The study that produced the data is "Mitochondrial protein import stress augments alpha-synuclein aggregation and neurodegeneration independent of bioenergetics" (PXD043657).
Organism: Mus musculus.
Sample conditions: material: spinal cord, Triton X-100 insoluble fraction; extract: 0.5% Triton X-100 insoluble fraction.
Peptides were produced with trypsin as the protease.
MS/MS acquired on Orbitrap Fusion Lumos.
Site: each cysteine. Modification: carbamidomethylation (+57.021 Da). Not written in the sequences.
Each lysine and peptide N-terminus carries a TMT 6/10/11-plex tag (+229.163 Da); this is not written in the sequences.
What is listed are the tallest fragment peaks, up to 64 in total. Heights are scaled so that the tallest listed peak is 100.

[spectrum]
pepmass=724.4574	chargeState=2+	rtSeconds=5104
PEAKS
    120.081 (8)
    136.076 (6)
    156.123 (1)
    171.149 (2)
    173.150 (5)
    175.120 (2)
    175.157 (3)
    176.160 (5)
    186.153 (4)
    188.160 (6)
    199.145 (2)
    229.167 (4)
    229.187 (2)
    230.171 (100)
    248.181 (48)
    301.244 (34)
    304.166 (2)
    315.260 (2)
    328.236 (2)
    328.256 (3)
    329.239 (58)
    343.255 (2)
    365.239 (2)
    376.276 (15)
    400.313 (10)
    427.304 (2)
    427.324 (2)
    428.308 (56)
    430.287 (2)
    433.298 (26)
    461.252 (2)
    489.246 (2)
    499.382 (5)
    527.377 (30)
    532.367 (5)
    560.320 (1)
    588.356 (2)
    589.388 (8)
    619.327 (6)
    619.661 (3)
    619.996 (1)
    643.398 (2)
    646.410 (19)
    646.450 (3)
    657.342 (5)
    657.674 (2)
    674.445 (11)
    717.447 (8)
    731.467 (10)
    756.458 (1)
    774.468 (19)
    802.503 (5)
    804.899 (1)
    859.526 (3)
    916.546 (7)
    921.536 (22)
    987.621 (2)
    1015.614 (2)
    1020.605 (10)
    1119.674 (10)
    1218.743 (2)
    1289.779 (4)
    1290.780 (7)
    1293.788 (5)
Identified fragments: 376.276 -> y1 +K | 433.298 -> y2 +G | 532.367 -> y3 +V | 589.388 -> y4 +G | 646.410 -> y5 +G | 717.447 -> y6 +A | 774.468 -> y7 +G | 921.536 -> y8 +F | 1020.605 -> y9 +V | 1119.674 -> y10 +V | 329.239 -> b1 +V | 428.308 -> b2 +V | 527.377 -> b3 +V | 674.445 -> b4 +F | 731.467 -> b5 +G | 802.503 -> b6 +A | 859.526 -> b7 +G | 916.546 -> b8 +G | 1015.614 -> b9 +V | 301.244 -> a1 | 400.313 -> a2 | 499.382 -> a3 | 646.450 -> a4 | 987.621 -> a9 | 171.149 -> int VV-CO | 199.145 -> int VV | 304.166 -> int VFG | 120.081 -> imm. F | 230.171 -> intact tag
Candidate: VVVFGAGGVGK
Confidence in the match: 0.99
Modifications: only the fixed ones
Elemental formula: C62[13C]8H116N14[15N]2O16
Matched intensity: 77%
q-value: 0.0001
Protein match: GTP-binding protein Di-Ras1 (Diras1, Q91Z61)
Location: 10-20
Protein's organism: Mus musculus